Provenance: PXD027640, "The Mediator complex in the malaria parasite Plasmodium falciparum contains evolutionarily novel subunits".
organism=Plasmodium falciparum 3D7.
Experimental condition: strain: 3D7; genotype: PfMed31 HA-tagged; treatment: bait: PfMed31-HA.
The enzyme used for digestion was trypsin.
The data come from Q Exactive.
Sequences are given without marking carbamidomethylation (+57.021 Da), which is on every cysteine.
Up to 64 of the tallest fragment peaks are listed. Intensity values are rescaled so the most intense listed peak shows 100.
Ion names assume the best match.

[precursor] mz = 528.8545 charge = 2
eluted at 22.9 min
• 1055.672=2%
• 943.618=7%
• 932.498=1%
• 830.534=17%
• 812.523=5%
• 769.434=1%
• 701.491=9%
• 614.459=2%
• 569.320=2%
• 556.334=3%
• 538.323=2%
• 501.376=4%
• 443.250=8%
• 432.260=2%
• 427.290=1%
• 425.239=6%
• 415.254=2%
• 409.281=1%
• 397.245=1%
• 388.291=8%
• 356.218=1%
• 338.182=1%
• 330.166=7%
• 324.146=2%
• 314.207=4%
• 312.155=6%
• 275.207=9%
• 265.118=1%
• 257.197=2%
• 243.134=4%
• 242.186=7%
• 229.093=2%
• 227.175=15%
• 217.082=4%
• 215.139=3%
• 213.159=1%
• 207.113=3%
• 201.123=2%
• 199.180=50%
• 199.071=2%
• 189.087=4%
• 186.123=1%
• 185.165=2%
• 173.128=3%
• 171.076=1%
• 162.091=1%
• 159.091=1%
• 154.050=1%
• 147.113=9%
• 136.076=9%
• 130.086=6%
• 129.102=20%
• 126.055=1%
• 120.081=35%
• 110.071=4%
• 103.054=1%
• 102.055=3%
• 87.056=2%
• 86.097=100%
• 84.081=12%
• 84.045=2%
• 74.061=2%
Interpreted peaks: y(1)+ 147.113, y(2)+ 275.207, y(3)+ 388.291, y(4)+ 501.376, y(5)+ 614.459, y(6)+ 701.491, y(7)+ 830.534, y(8)+ 943.618, b(2)+ 227.175, b(3)+ 356.218, b(4)+ 443.250, b(5)+ 556.334, y(1)-H2O+ 129.102, y(1)-NH3+ 130.086, y(2)-H2O+ 257.197, y(7)-H2O+ 812.523, b(4)-H2O+ 425.239, b(5)-H2O+ 538.323, a(2)+ 199.180, a(4)+ 415.254, int(SI-CO) 173.128, int(ES-CO) 189.087, int(ES-H2O) 199.071, int(SI) 201.123, int(LE-CO) 215.139, int(ES) 217.082, int(LK) 242.186, int(LE) 243.134, int(LES-H2O) 312.155, int(SII) 314.207, int(LES) 330.166, int(SIIL) 427.290, E-H2O immonium 84.045, K-NH3 immonium 84.081, L/I immonium 86.097, E immonium 102.055
Interpretation: LLESIILKK
Certainty: confident
Alternative assignments: none
Modifications: none
Elemental formula: C50H93N11O13
Intensity explained: 81%
Bond coverage: 8 of 8
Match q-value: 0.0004
From protein: High molecular weight rhoptry protein 2 (RhopH2, C0H571)
Species: Plasmodium falciparum
Precursor neutral mass: 1055.694 Da